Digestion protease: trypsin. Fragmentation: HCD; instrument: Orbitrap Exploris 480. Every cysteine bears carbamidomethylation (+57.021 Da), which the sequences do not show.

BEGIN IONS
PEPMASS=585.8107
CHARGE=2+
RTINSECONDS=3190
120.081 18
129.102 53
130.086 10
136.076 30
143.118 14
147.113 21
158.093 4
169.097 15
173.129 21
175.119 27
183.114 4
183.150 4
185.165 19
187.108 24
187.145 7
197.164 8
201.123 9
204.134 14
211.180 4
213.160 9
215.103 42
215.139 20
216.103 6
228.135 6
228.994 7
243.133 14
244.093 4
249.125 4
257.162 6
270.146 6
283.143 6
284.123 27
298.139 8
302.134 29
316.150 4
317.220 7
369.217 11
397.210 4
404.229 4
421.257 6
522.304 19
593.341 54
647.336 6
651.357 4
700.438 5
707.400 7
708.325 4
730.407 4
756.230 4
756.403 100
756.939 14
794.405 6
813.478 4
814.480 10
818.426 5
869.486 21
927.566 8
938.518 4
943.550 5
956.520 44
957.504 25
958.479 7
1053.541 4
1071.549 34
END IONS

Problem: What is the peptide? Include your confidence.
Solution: VN[+0.9840]SLYATFVR
Reliability: 0.99

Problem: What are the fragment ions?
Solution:
120.081 imm. F
136.076 imm. Y
158.093 y1-NH3
173.129 internal SL-CO
175.119 y1
183.114 internal SL-H2O
187.108 a2
201.123 internal SL
215.103 b2
249.125 internal TF
257.162 y2-NH3
284.123 b3-H2O
298.139 internal N[+0.9840]SL-H2O
302.134 b3
316.150 internal N[+0.9840]SL
397.210 b4-H2O
404.229 y3-NH3
421.257 y3
522.304 y4
593.341 y5
756.403 y6
869.486 y7
938.518 y8-H2O
956.520 y8
1053.541 y9-H2O
1071.549 y9

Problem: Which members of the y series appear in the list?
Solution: y1, y3, y4, y5, y6, y7, y8 and y9.